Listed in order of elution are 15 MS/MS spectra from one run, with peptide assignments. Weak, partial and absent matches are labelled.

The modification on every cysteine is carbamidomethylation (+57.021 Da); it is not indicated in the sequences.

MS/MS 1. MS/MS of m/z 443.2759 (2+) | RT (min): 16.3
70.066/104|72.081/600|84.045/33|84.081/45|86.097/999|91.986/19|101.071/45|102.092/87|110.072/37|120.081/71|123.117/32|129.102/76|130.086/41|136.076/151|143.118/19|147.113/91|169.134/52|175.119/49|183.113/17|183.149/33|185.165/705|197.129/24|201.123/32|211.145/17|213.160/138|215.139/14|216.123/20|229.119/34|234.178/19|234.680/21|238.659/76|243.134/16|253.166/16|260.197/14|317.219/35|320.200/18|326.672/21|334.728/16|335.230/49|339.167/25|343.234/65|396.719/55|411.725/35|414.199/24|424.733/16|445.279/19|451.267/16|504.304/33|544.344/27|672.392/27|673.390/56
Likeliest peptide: VIEVQGIK
Match confidence: strong, 90%
Modified residues: none; Molecular formula: C40H72N10O12
Fragment ions: 72.081: immonium V | 84.045: immonium E-H2O | 84.081: immonium K-NH3 | 86.097: immonium L/I | 101.071: immonium Q | 129.102: y1-H2O | 130.086: y1-NH3 | 147.113: y1 | 185.165: a2 | 201.123: internal-EV-CO | 213.160: b2 | 215.139: internal-IE-CO | 229.119: internal-EV | 243.134: internal-IE | 260.197: y2 | 317.219: y3 | 414.199: internal-EVQG | 445.279: y4 | 544.344: y5 | 673.390: y6

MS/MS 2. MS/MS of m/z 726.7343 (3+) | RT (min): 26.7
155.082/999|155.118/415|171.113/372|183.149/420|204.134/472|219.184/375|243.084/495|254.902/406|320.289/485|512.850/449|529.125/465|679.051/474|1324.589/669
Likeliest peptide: no reliable match

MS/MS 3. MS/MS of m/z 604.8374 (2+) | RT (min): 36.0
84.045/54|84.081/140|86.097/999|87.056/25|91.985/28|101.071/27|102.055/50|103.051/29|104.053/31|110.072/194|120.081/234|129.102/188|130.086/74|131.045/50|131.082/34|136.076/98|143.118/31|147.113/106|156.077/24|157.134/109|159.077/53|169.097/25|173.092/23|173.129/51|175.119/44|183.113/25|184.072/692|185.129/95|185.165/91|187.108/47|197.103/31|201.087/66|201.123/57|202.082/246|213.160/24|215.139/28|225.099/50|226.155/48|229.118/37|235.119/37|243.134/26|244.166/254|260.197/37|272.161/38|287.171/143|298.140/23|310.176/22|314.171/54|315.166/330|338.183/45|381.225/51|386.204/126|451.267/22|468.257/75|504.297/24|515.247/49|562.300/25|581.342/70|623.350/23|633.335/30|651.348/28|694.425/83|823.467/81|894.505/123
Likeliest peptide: no confident match

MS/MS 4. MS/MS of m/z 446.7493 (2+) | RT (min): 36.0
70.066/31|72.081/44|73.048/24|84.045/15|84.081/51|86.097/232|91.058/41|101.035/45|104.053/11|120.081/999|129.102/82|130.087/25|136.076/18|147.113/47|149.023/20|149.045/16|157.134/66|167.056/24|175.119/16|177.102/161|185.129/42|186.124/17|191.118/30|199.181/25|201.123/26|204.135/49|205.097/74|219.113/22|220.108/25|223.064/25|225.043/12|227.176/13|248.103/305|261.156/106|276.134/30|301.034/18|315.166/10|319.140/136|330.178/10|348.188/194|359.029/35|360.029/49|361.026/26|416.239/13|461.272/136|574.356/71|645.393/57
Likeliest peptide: no peptide assigned

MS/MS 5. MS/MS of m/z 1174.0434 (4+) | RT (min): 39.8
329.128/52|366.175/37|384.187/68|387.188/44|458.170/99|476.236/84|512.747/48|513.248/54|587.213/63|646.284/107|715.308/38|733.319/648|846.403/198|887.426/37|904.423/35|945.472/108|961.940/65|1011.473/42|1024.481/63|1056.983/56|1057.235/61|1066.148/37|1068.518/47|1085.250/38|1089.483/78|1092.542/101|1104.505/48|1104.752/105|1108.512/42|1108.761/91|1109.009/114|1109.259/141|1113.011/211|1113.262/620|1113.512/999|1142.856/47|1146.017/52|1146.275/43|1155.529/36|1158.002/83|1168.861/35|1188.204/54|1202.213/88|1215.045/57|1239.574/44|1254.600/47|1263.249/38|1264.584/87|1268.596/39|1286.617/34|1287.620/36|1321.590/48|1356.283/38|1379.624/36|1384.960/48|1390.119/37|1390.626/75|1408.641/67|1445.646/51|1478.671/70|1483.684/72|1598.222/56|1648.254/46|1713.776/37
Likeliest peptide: IMPQASFDQLHMVSETVHDVLHACCKDEQGHFVLPCAEEK
Match confidence: strong, 90%
Modified residues: only the fixed ones; Molecular formula: C201H310N56O64S5
Fragment ions: 329.128: internal-PCA | 384.187: internal-PQAS | 387.188: y3-H2O | 458.170: internal-PCAE | 476.236: y4 | 587.213: internal-PCAEE | 646.284: internal-PQASFD | 715.308: y6-H2O | 733.319: y6 | 846.403: y7 | 945.472: y8 | 1089.483: y18 2+ | 1092.542: y9 | 1113.011: y38 4+ | 1113.262: y38 4+ 13C | 1113.512: y38 4+ 13C2 | 1155.529: b30 3+ | 1158.002: y19 2+ | 1188.204: y30 3+ | 1268.596: b11 | 1286.617: y11 | 1287.620: y11 13C | 1321.590: y22 2+ | 1384.960: y35 3+ | 1390.119: y23 2+ | 1390.626: y23 2+ 13C | 1408.641: y36 3+ | 1445.646: b25-NH3 2+ | 1483.684: y38 3+ | 1598.222: y27 2+

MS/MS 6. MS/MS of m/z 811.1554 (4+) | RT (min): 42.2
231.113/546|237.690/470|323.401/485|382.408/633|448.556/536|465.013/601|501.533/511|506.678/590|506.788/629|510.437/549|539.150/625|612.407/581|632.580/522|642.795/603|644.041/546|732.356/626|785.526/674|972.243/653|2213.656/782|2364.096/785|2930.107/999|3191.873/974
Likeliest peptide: no reliable match

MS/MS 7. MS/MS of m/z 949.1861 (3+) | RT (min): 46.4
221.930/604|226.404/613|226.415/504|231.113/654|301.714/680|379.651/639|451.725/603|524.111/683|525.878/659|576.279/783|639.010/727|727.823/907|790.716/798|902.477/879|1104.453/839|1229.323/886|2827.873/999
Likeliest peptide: none found

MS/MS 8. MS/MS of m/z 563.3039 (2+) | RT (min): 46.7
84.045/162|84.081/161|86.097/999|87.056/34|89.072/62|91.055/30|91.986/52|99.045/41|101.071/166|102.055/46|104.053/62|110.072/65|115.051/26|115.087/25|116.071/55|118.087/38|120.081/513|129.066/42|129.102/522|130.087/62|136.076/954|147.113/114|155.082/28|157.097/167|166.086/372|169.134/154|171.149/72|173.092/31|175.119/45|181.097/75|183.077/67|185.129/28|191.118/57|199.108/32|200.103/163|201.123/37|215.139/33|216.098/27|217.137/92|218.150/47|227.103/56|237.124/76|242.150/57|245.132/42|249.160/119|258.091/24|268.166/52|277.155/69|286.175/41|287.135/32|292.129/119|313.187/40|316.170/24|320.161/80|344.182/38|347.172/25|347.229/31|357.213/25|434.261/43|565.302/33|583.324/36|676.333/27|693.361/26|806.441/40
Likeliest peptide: TAFLQMMKR
Match confidence: weak, 50%
Fragment ions: 84.045: immonium Q-NH3 | 84.081: immonium K-NH3 | 86.097: immonium L/I | 101.071: immonium Q | 104.053: immonium M | 120.081: immonium F | 155.082: b2-H2O | 173.092: b2 | 175.119: y1 | 320.161: b3 | 434.261: y3 | 565.302: y4 | 676.333: y5-NH3 | 693.361: y5 | 806.441: y6

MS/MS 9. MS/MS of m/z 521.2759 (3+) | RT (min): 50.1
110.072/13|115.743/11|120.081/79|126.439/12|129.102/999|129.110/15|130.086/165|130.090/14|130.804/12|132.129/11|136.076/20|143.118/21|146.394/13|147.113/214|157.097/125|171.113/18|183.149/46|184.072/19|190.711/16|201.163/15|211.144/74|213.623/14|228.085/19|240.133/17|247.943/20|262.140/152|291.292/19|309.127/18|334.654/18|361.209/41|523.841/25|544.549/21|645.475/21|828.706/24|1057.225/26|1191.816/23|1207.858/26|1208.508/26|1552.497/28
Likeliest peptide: KKTLSGESEGPSVDK
Match confidence: moderate, 65%
Fragment ions: 129.102: b2 2+ | 130.086: y1-NH3 | 147.113: y1 | 171.113: b3-NH3 2+ | 262.140: y2 | 361.209: y3

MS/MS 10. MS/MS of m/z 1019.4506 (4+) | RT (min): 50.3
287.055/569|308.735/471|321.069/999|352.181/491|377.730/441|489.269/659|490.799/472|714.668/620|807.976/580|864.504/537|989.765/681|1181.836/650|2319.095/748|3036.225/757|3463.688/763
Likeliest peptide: CCSDTPPEDCERDVADLFQSAVCSSETLVEKNDLK
Match confidence: weak, 60%
Fragment ions: 321.069: b2 | 489.269: y4

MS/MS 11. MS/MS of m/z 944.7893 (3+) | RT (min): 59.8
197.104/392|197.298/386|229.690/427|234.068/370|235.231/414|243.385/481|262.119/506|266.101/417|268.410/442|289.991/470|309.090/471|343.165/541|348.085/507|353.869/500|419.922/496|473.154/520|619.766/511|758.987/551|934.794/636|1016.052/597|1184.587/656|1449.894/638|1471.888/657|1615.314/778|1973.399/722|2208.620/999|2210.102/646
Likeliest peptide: LRQFYQPHNLRFYQMTGQDFGW
Match confidence: weak, 50%
Fragment ions: 262.119: y2 | 1184.587: b9

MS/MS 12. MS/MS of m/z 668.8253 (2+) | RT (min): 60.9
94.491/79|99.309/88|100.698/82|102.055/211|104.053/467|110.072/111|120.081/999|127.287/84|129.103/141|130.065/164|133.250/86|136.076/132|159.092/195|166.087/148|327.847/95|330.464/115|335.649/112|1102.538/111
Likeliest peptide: KRNQGTGYEHF
Match confidence: weak, 60%
Fragment ions: 102.055: immonium E | 110.072: immonium H | 120.081: immonium F | 136.076: immonium Y | 166.087: y1

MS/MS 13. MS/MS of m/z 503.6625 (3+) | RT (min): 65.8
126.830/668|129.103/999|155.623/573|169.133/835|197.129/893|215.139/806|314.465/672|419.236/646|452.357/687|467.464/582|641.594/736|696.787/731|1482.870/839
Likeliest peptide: no reliable match

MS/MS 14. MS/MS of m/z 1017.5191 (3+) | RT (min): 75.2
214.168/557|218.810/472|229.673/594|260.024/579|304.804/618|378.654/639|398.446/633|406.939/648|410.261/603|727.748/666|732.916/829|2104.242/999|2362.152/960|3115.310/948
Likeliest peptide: unidentified

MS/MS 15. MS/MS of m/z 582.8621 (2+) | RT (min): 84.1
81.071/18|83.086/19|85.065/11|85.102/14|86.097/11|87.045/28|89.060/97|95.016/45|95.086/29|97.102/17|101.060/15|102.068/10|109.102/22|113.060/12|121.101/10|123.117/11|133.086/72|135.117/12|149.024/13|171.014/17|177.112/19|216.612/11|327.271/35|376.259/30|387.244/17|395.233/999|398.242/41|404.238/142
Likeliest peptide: none found

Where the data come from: Cleavage enzyme: trypsin. Recorded with HCD fragmentation (instrument: Q Exactive).